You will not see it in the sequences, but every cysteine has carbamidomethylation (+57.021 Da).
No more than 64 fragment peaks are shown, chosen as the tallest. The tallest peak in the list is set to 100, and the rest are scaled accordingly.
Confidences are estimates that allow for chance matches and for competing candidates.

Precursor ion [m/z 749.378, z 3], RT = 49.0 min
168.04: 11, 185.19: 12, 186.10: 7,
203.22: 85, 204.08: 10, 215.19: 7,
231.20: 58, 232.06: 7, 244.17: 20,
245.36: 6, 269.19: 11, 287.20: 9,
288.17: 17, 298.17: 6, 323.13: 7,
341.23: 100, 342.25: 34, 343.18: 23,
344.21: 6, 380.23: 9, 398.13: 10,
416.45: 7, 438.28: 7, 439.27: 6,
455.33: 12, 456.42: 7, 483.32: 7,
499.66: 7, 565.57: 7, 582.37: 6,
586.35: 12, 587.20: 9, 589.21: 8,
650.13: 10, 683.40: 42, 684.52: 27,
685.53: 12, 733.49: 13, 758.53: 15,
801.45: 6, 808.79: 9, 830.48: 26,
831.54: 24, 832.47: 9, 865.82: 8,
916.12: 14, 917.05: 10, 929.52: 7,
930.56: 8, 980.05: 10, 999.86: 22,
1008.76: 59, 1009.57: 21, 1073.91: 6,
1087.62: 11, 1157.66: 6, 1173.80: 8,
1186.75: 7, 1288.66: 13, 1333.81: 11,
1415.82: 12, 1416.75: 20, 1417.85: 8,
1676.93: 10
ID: TEGGATLTVKDDQ[+0.9840]VFPMNPPK
Assignment confidence: probable
Modifications: deamidation on Q13
Formula: C98H156N24O34S
Share of listed intensity explained: 54%
Cleavages seen: 13 of 20
Protein: Myosin-2 (MYH2, Q9UKX2)
Neutral mass: 2245.112 Da
Order taken from the database: T1-E2, G4-A5, V9-K10, D11-Q13, V14-F15, P20-K21
Assigned peaks: {"y2 +PK": 244.17, "y3 +P": 341.23, "y4 +N": 455.33, "y5 +M": 586.35, "y6 +P": 683.40, "y8 +VF": 929.52, "y11 +DDQ[+0.9840]": 1288.66, "y13^2+ +VK": 758.53, "y14^2+ +T": 808.79, "y15^2+ +L": 865.82, "y16^2+ +T": 916.12, "y18^2+ +GA": 980.05, "y19^2+ +G": 1008.76, "b2 +TE": 231.20, "b3 +G": 288.17, "y4-NH3": 438.28, "b5-H2O": 398.13, "a2": 203.22, "a10": 930.56, "y7 or b9": 830.48, "y12 or b14": 1416.75}

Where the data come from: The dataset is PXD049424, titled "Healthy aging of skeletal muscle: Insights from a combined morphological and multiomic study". Sample organism: Homo sapiens. Sample details: material: skeletal muscle biopsy; clinical group: healthy (no neuromuscular disorder); extract: whole tissue protein lysate, tryptic digest. The proteins were cleaved with trypsin. Which instrument and fragmentation? Orbitrap Fusion Lumos and HCD. Fragment m/z values are accurate only to about 0.5.